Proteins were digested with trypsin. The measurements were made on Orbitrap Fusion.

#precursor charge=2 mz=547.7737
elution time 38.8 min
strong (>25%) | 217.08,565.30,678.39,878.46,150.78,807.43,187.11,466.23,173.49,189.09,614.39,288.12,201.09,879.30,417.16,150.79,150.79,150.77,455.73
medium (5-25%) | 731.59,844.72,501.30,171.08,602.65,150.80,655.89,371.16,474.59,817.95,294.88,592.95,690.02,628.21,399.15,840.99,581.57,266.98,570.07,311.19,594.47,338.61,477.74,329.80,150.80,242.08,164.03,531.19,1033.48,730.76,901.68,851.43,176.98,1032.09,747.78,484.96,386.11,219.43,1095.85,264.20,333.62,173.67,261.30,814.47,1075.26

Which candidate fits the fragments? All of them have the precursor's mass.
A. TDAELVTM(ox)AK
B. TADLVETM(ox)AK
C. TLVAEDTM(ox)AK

The answer is A.

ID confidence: near certain
Ions assigned:
217.08 → b2
565.30 → y5
678.39 → y6
878.46 → y8
807.43 → y7
466.23 → y4
189.09 → a2
614.39 → y6-CH4SO
288.12 → b3
417.16 → b4
501.30 → y5-CH4SO
399.15 → b4-H2O
814.47 → y8-CH4SO